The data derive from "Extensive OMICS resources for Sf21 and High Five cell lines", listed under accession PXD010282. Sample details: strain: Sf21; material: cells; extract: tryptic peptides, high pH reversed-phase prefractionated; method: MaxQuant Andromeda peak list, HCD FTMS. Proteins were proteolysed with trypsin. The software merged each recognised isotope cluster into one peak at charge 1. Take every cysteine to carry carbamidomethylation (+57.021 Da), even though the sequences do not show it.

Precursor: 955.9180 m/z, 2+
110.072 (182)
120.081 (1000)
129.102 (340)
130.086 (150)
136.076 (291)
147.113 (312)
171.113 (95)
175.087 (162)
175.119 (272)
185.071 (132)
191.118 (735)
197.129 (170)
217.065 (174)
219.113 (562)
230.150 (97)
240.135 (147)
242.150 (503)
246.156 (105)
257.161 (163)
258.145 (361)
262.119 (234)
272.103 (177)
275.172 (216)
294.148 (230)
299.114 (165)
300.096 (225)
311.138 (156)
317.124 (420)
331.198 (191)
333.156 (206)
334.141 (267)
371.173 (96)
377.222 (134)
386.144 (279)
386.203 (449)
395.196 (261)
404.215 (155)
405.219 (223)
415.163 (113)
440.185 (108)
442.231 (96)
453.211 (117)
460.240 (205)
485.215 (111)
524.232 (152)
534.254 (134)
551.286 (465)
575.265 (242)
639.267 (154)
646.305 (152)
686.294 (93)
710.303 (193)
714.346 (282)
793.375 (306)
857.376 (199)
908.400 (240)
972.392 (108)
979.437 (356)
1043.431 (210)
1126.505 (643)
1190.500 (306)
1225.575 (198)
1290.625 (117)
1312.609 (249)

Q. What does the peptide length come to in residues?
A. Number of residues: 16.

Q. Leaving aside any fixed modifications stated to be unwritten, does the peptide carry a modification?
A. Yes. Modification(s): oxidation on M15.

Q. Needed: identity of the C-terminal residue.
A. K = lysine.

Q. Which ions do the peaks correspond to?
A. 147.113 is y1, 294.148 is y2, 395.196 is y3, 639.267 is y5, 710.303 is y6, 219.113 is b2, 333.156 is b3, 129.102 is y1-H2O, 130.086 is y1-NH3, 230.150 is y2-CH4SO, 331.198 is y3-CH4SO, 460.240 is y4-CH4SO, 575.265 is y5-CH4SO, 646.305 is y6-CH4SO, 191.118 is a2, 334.141 is int. FAD, 120.081 is imm. F, 136.076 is imm. Y

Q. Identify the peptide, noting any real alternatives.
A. AFNWSVFADYADETM[Oxidation]K
Reliability: 99%

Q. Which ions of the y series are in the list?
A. y1, y2, y3, y5 and y6.